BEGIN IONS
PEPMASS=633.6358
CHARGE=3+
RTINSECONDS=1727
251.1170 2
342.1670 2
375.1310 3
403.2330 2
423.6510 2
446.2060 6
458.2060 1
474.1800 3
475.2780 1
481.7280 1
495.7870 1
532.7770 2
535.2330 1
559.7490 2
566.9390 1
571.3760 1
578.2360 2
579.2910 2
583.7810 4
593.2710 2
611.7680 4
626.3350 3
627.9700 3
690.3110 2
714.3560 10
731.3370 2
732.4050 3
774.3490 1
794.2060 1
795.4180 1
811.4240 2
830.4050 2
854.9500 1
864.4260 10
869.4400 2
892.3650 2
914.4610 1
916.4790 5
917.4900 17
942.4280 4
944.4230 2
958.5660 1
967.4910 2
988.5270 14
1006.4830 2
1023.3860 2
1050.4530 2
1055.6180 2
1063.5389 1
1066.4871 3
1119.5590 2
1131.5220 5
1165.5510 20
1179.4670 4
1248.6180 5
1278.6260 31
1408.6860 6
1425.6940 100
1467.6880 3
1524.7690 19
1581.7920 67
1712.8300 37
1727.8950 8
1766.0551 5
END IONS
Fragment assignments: 864.4260 -> y7 | 1066.4871 -> y9 +SD | 1165.5510 -> y10 +V | 1278.6260 -> y11 +L | 1425.6940 -> y12 +F | 1524.7690 -> y13 +V | 1581.7920 -> y14 +G | 1712.8300 -> y15 +M | 375.1310 -> b4 | 1408.6860 -> y12-NH3
Call: GEMGVFLVSDGSERPYR
How sure: confident, 99%
Close rivals: -
Formula: C82H127N23O27S; Matched intensity: 64%; Protein match: NADH-quinone oxidoreductase subunit D domain-containing protein (PDIGIT_LOCUS1800, A0A9W4XQC2); Location: 492-508; Neutral mass: 1897.886 Da; Order not shown by the fragments: G1-E2, S9-D10, G11-R17

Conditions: The sample material stems from Periconia digitata. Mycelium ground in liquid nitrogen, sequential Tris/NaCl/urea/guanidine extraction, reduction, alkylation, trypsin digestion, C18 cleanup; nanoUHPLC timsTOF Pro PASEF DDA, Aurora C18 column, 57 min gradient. Conditions of this sample: strain: Y3 (CNCM I-4278); material: mycelium. Protein digestion was performed with trypsin. Instrument = timsTOF Pro.